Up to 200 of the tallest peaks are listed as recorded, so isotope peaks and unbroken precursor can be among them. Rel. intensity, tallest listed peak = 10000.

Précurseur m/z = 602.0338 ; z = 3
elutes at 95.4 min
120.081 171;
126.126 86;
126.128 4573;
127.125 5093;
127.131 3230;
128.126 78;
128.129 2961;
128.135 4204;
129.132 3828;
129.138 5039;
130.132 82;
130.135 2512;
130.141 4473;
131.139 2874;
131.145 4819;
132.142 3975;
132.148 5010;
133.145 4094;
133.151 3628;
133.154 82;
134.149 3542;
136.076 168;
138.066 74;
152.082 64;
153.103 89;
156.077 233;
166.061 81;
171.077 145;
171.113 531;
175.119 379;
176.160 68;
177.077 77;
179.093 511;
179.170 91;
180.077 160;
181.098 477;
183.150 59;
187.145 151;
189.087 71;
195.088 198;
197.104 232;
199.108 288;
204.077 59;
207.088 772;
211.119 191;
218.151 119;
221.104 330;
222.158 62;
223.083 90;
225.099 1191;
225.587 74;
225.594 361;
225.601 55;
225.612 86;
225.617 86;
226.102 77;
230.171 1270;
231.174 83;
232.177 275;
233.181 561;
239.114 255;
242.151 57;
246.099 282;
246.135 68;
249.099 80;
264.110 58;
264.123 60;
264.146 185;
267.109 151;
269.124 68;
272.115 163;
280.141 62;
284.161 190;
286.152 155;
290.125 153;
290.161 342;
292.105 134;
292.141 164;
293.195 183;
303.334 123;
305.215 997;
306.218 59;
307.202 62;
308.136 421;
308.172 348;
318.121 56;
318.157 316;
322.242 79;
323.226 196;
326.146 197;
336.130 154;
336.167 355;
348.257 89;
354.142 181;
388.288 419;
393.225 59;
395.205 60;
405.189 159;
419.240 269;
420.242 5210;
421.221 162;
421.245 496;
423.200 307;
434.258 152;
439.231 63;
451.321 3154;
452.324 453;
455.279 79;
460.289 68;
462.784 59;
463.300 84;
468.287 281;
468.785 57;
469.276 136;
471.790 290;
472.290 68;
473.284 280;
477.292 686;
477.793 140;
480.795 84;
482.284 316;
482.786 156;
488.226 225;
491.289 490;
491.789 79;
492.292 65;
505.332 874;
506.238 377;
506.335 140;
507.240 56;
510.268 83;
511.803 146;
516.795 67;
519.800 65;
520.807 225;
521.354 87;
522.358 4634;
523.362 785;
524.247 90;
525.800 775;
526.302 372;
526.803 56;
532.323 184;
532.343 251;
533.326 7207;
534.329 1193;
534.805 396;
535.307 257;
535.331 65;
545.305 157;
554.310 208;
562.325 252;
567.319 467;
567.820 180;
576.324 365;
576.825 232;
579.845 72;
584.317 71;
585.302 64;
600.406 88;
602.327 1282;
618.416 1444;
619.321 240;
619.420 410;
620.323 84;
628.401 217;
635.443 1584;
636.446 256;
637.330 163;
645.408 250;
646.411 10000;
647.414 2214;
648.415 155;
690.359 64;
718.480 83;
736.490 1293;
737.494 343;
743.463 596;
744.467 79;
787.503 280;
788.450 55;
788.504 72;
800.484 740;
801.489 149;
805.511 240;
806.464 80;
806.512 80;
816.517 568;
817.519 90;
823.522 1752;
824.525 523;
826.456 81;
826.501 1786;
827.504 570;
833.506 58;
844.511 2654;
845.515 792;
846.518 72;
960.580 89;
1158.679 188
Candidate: [+304.2071]-DLLPTHSTIAK[+304.2071]
Match probability: 99%
Close rivals: none
Modifications: a TMTpro tag on the N-terminus and a TMTpro tag on K11 | Formula: C69[13C]14H140N16[15N]4O23 | Calculated monoisotopic mass: 1803.0751 Da | Error: +2.5 ppm | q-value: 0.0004 | Species: Rattus norvegicus | Neutral mass: 1803.080 Da | Order not shown by the fragments: none
Annotated peaks:
126.13 reporter
126.13 reporter
127.13 reporter
127.13 reporter
128.13 reporter
128.13 reporter
128.14 reporter
129.13 reporter
129.14 reporter
130.13 reporter
130.14 reporter
130.14 reporter
131.14 reporter
131.15 reporter
132.14 reporter
132.15 reporter
133.15 reporter
133.15 reporter
133.15 reporter
134.15 reporter
171.08 int(ST-18)
171.11 int(PT-28)
181.10 int(PT-18)
189.09 int(ST)
197.10 int(HS-28)
199.11 int(PT)
207.09 int(HS-18)
211.12 int(TH-28)
221.10 int(TH-18)
225.10 int(HS)
239.11 int(TH)
305.22 whole tag
306.22 whole tag iso1
308.14 int(THS-18)
318.16 int(PTH-18)
326.15 int(THS)
336.17 int(PTH)
420.24 b1
421.25 b1 iso1
423.20 int(PTHS)
439.23 int(HSTI)
451.32 y1
452.32 y1 iso1
471.79 y6-18(2+)
472.29 y6-18(2+) iso1
480.80 y6(2+)
482.28 b6-18(2+)
482.79 b6-18(2+) iso1
491.29 b6(2+)
491.79 b6(2+) iso1
492.29 b6(2+) iso2
505.33 a2
506.34 a2 iso1
522.36 y2
523.36 y2 iso1
524.25 int(PTHST)
525.80 b7-18(2+)
526.30 b7-18(2+) iso1
526.80 b7-18(2+) iso2
533.33 b2
534.33 b2 iso1
534.81 b7(2+)
535.31 b7(2+) iso1
535.33 b2 iso2
576.32 b8-18(2+)
576.83 b8-18(2+) iso1
579.85 y8(2+)
618.42 a3
619.42 a3 iso1
628.40 b3-18
635.44 y3
636.45 y3 iso1
637.33 int(PTHSTI)
646.41 b3
647.41 b3 iso1
648.42 b3 iso2
718.48 y4-18
736.49 y4
737.49 y4 iso1
743.46 b4
744.47 b4 iso1
805.51 y5-18
806.51 y5-18 iso1
816.52 a5
817.52 a5 iso1
823.52 y5
824.53 y5 iso1
826.50 b5-18
827.50 b5-18 iso1
844.51 b5
845.52 b5 iso1
846.52 b5 iso2
960.58 y6
1158.68 y8

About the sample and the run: The sample was prepared from Rattus norvegicus. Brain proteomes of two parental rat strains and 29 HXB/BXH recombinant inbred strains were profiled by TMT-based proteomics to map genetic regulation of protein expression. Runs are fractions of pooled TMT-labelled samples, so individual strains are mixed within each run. Recorded for this sample: material: whole brain. Enzyme: trypsin. Instrument and fragmentation method: Orbitrap Fusion, HCD.